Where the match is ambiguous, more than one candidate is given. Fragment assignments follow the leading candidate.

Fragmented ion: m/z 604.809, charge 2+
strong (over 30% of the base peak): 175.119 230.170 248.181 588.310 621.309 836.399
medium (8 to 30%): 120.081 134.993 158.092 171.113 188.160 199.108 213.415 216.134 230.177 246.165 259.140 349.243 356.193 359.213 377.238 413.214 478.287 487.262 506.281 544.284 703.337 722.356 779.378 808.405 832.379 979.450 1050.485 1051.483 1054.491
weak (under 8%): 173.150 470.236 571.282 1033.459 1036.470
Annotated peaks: 588.310 is y6 | 230.170 is tag ion | 621.309 is b3 | 175.119 is y1 | 836.399 is b6 | 356.193 is y3-17 | 779.378 is b5 | 506.281 is b2 | 413.214 is y4-17 | 158.092 is y1-17 | 377.238 is b1 | 703.337 is y7 | 349.243 is a1 | 199.108 is PT internal | 171.113 is PT-28 internal | 832.379 is y8 | 487.262 is y5 | 722.356 is b4 | 478.287 is a2 | 259.140 is y2-17 | 120.081 is imm(F) | 808.405 is a6 | 470.236 is y5-17 | 571.282 is y6-17
Rank 1: [+229.1629]-FEDTGGPTR
Est. probability: 99%
Mods: a TMT 6/10/11-plex tag on the N-terminus | Share of listed intensity explained: 71% | Bonds covered: 7 of 8 | From protein: PiggyBac transposable element-derived protein 5 (Pgbd5, D3YZI9) | Protein positions: 105-113 | Precursor neutral mass: 1207.603 Da

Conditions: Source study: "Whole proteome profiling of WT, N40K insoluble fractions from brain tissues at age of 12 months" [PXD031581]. Species: Mus musculus. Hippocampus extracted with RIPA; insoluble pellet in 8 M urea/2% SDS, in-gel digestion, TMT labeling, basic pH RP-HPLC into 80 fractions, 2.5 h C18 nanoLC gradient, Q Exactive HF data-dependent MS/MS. The sample: run type: fraction series; material: hippocampus; time: 12 months of age; extract: RIPA-insoluble fraction (8 M urea, 2% SDS); tmt mix: wild type and N40K transgenic; fraction: 28. Protein cleavage by trypsin. How were the spectra acquired? On Q Exactive HF, using HCD.